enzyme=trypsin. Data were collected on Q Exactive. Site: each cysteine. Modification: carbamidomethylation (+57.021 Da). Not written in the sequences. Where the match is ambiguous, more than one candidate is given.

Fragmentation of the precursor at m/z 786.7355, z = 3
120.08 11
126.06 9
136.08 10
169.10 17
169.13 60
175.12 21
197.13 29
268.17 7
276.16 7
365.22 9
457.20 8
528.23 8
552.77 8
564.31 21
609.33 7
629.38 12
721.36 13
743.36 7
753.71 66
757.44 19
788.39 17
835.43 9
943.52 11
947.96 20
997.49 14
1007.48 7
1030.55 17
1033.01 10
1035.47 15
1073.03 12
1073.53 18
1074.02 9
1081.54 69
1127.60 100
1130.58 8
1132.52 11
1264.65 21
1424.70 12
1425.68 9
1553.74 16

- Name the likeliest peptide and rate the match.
  VPPAVNQVECHPSWQQNVLR, probability 0.99

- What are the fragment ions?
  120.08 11 ?
126.06 9 ?
136.08 10 ?
169.10 17 int(PA)
169.13 60 a2
175.12 21 y1
197.13 29 b2
268.17 7 int(PAV)
276.16 7 ?
365.22 9 b4
457.20 8 ?
528.23 8 ?
552.77 8 ?
564.31 21 y9^2
609.33 7 ?
629.38 12 y5
721.36 13 y18^3
743.36 7 ?
753.71 66 y19^3
757.44 19 y6
788.39 17 ?
835.43 9 ?
943.52 11 y7
947.96 20 y15^2
997.49 14 y16^2
1007.48 7 ?
1030.55 17 y8
1033.01 10 y17^2
1035.47 15 ?
1073.03 12 y18-NH3^2
1073.53 18 y18-NH3^2 M+1
1074.02 9 ?
1081.54 69 y18^2
1127.60 100 y9
1130.58 8 ?
1132.52 11 ?
1264.65 21 ?
1424.70 12 y11
1425.68 9 ?
1553.74 16 y12